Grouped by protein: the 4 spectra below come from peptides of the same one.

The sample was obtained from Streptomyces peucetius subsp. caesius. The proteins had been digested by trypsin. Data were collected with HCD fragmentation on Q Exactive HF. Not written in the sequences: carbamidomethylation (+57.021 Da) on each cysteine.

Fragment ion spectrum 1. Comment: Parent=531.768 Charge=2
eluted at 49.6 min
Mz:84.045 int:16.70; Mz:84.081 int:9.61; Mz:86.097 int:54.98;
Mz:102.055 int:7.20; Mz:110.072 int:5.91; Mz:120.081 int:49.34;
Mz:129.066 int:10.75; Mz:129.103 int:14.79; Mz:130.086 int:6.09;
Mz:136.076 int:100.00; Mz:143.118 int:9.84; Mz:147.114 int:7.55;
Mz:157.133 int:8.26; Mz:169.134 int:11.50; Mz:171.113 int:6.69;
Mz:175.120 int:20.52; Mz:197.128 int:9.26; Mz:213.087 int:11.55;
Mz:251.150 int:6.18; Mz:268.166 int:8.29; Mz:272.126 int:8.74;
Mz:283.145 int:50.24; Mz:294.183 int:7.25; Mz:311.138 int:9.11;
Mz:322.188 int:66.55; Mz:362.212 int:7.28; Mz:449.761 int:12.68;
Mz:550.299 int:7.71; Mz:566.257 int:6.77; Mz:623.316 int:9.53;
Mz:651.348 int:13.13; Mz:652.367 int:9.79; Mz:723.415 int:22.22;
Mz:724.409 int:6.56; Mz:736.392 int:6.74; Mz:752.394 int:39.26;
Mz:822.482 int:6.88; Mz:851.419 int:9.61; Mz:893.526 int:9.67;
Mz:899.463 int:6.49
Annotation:
  136.076 immonium Y
  322.188 y2+
  86.097 immonium L/I
  283.145 a2+
  120.081 immonium F
  752.394 y6+
  175.120 y1+
  651.348 y5+
  311.138 b2+
  550.299 y4+
  899.463 y7+
Sequence: YFTTLDFR
Certainty: very high

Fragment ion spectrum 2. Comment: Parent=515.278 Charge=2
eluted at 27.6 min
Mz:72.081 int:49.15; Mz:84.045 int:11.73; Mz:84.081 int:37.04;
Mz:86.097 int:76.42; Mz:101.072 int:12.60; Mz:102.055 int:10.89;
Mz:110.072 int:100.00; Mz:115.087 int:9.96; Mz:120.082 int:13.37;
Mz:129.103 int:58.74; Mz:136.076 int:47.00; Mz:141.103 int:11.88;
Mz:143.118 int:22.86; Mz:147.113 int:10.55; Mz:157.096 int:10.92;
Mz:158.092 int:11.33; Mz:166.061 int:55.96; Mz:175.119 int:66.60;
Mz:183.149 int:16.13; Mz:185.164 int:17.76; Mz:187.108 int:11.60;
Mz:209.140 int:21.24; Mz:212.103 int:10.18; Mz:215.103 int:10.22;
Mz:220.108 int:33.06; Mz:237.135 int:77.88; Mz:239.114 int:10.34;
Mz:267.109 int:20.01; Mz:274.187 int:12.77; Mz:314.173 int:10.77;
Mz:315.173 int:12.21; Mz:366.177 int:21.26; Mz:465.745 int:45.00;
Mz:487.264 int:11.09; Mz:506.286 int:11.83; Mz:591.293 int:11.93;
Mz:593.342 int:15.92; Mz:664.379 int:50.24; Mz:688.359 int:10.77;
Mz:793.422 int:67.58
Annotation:
  110.072 immonium H
  237.135 b2+
  86.097 immonium L/I
  793.422 y7+
  175.119 y1+
  664.379 y6+
  72.081 immonium V
  465.745 y8++
  366.177 b3+
  209.140 a2+
  267.109 HE internal
  593.342 y5+
  120.082 immonium F
  84.045 immonium E-H2O
  158.092 y1-NH3+
  102.055 immonium E
  239.114 HE-CO internal
Sequence: VHEAFLASR
Certainty: very high

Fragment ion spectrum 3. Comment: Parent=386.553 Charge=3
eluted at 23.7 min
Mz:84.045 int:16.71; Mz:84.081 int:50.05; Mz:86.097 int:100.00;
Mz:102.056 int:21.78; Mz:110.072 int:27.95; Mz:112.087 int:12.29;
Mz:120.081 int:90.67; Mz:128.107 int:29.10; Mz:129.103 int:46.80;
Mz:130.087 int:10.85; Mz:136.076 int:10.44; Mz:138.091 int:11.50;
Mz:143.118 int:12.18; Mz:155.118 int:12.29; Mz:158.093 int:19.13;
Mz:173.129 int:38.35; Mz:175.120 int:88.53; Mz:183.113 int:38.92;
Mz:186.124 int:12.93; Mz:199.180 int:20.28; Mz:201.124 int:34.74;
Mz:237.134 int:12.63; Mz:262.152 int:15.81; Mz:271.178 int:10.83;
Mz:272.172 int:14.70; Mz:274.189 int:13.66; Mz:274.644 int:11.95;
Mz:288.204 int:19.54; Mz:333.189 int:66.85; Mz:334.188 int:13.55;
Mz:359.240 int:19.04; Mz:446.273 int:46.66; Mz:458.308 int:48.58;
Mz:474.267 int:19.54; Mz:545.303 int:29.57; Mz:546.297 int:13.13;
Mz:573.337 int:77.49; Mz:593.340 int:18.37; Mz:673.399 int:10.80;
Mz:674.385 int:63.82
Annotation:
  86.097 immonium L/I
  120.081 immonium F
  175.120 y1+
  333.189 y3+
  84.081 immonium K-NH3
  446.273 y4+
  110.072 immonium H
  102.056 immonium E
  158.093 y1-NH3+
  593.340 y5+
  84.045 immonium E-H2O
  262.152 y2+
  112.087 immonium R-NH3
  274.644 b5-NH3++
Sequence: KVHEAFLASR
Certainty: very high

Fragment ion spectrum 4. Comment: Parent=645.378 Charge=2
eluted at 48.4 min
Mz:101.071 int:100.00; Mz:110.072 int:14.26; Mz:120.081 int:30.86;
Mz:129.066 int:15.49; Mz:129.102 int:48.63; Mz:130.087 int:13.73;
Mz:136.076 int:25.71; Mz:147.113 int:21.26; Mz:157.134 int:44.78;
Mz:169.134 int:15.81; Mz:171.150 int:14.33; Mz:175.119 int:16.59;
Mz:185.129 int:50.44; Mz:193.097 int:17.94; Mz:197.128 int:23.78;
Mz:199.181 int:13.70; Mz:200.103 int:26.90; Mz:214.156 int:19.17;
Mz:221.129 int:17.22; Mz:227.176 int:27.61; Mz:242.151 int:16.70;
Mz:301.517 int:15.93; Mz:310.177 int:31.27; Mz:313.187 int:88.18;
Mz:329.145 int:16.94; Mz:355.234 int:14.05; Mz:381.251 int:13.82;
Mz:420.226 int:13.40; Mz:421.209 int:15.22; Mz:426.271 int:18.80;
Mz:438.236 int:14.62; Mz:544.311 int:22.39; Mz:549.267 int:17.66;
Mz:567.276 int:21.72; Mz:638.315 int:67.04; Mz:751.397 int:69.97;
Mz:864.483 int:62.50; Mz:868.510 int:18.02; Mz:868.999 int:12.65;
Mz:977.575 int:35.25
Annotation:
  101.071 immonium Q
  313.187 b3+
  751.397 y6+
  638.315 y5+
  864.483 y7+
  185.129 b2+
  129.102 y1-H2O+
  157.134 a2+
  977.575 y8+
  310.177 y2+
  227.176 LL internal
  200.103 AQ internal
  136.076 immonium Y
  544.311 y9-H2O++
  567.276 y4+
  147.113 y1+
  214.156 QL-CO internal
  426.271 b4+
  549.267 y4-H2O+
  329.145 AEQ internal
  242.151 QL internal
  421.209 y3-NH3+
  438.236 y3+
  355.234 QLL internal
  130.087 y1-NH3+
  199.181 LL-CO internal
  420.226 y3-H2O+
Sequence: LAQLLLAEQYK
Certainty: very high

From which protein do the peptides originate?
Chorismate dehydratase (mqnA, A0ABY6I9T3).

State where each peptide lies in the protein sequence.
LAQLLLAEQYK (124-134), KVHEAFLASR (214-223), VHEAFLASR (215-223), YFTTLDFR (251-258).

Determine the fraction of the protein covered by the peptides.
The coverage comes to 29 of 297 residues, or 10%.